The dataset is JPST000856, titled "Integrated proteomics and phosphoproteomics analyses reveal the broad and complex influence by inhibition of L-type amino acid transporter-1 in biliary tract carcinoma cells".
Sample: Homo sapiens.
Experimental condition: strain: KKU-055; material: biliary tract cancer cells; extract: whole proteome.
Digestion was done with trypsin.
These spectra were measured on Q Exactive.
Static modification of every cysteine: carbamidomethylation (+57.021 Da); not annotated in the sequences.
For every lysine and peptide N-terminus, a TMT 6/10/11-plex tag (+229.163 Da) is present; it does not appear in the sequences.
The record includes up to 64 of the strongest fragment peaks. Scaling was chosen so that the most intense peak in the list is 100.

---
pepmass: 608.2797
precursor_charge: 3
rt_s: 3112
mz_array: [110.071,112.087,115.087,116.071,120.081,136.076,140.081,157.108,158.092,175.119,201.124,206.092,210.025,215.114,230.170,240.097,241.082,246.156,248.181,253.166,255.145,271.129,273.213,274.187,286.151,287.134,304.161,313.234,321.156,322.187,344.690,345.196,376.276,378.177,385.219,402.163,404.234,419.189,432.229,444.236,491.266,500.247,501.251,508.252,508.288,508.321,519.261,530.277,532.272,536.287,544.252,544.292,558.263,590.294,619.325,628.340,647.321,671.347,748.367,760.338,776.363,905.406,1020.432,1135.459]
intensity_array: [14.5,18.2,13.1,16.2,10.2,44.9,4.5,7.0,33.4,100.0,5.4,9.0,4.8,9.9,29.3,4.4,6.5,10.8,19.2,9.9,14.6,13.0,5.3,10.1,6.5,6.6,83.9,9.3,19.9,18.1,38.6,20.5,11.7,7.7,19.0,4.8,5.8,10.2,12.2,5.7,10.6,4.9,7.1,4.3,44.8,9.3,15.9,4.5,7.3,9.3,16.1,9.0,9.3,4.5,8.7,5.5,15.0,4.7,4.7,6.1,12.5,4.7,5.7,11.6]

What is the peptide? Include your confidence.
DSSQEEDDIRDER (prob. 99%)

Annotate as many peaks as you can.
y1 (175.119), y2 (304.161), y3 (419.189), y5++ (344.690), b1 (345.196), b2 (432.229), b3 (519.261), b4 (647.321), b5 (776.363), b6 (905.406), b7 (1020.432), b8 (1135.459), b11++ (760.338), y1-H2O (157.108), y1-NH3 (158.092), y2-H2O (286.151), y2-NH3 (287.134), y3-NH3 (402.163), y4-NH3 (558.263), y5-NH3 (671.347), b3-H2O (501.251), a2 (404.234), a3 (491.266), a4 (619.325), a5 (748.367), int DIR (385.219), int DDIR (500.247), immonium R-NH3 (112.087), cleaved tag (230.170)